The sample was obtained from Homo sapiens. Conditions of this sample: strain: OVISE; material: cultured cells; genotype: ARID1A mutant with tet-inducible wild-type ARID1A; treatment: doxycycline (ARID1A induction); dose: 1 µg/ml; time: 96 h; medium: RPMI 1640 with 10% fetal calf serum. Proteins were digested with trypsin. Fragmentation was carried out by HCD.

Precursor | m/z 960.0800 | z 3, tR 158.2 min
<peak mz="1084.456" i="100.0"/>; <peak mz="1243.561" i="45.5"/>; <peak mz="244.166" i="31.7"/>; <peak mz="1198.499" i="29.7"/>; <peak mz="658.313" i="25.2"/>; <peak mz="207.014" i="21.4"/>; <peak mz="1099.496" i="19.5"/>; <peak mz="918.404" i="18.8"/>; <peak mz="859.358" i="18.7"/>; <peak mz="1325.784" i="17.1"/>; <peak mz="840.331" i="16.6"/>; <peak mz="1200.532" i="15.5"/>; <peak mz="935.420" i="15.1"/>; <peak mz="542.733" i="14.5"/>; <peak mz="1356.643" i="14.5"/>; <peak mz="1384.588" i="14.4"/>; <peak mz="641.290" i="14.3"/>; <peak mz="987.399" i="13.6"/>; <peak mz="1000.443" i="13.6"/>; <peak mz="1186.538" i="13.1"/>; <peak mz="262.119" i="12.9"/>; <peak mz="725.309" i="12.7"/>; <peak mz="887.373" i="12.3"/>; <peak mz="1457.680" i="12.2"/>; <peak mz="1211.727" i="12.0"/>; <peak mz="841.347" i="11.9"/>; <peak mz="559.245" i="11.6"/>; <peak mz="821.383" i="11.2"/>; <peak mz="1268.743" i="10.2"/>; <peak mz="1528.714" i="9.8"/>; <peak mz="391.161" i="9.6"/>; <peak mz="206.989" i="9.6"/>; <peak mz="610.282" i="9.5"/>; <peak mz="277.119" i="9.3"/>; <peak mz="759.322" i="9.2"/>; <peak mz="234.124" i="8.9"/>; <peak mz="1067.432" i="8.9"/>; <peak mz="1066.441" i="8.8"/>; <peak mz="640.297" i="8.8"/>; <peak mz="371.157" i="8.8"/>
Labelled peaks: 610.28 [y5], 725.31 [y6], 840.33 [y7], 987.40 [y8], 1084.46 [y9], 542.73 [y9²⁺], 1198.50 [y10], 1384.59 [y11], 559.25 [b5], 658.31 [b6], 821.38 [b7], 935.42 [b8], 1066.44 [y9-H2O], 1067.43 [y9-NH3], 640.30 [b6-H2O], 641.29 [b6-NH3], 918.40 [b8-NH3], 371.16 [int. PSEG]
Peptide: TSQQNVYNPSEGSTWNPFDDDNFSK picked at isotope +1
Assignment confidence: probable
Mods: none
Monoisotopic mass: 2876.2162 Da
Backbone bonds with an ion: 11 of 24
Protein's organism: Homo sapiens
Observed mass: 2877.218 Da (M+1 peak)
Residues whose order the peaks leave open: T1-N5, P9-T14, D21-K25
Further peaks fit a co-eluting peptide: NFEATLGWLQEHAC[Carbamidomethyl]SR (2+, m/z 959.95): 262.12 [b2], 391.16 [b3], 759.32 [y6], 887.37 [y7], 1186.54 [y9], 1243.56 [y10], 1356.64 [y11]